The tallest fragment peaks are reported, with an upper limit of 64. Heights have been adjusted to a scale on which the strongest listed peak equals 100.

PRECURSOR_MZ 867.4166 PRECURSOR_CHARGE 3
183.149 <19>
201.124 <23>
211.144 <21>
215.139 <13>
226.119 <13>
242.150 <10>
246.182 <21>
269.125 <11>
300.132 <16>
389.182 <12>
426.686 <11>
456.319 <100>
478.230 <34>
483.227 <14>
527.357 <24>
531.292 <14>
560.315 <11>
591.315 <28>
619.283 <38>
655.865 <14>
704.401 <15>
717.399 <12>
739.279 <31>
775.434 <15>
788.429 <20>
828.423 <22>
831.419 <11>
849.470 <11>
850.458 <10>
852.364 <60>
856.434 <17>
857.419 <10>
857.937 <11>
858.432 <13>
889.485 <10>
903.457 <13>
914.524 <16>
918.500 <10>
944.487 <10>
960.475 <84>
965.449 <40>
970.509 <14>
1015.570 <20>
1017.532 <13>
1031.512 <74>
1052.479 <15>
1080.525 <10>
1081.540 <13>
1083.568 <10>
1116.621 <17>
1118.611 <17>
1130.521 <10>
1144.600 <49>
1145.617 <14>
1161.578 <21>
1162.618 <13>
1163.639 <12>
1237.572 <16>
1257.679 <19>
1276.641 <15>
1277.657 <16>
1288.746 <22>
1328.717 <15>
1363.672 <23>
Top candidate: H(+57.02)EDWNILSNASC(+57.02)TTNC(+57.02)LAPIVK
Estimated confidence: long shot, 35%
Close rivals: (+57.02)-HEDWNILSNASC(+57.02)TTNC(+57.02)LAPIVK - long shot, 20%; HE(+57.02)DWNILSNASC(+57.02)TTNC(+57.02)LAPIVK - long shot, 10%; HED(+57.02)WNILSNASC(+57.02)TTNC(+57.02)LAPIVK - long shot, 5%; other - long shot, 30%
Same sequence; the site is what is uncertain.
Measured neutral mass: 2599.228 Da
Fragment matches (first sequence):
ion	m/z
y2	246.182
b6++	426.686
y4	456.319
b7++	483.227
y5	527.357
b10++	619.283
b5	739.279
b6	852.364
y8	914.524
b7	965.449
y9	1015.570
b8	1052.479
y19++	1081.540
y10	1116.621
b10	1237.572
y11	1276.641
y12	1363.672

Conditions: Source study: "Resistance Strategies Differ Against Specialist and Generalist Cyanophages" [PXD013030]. Recorded for this sample: organism: Synechococcus; treatment: cyanophage infection. Enzymatic digestion was performed using trypsin. Fragment spectra were generated by HCD and measured on Q Exactive.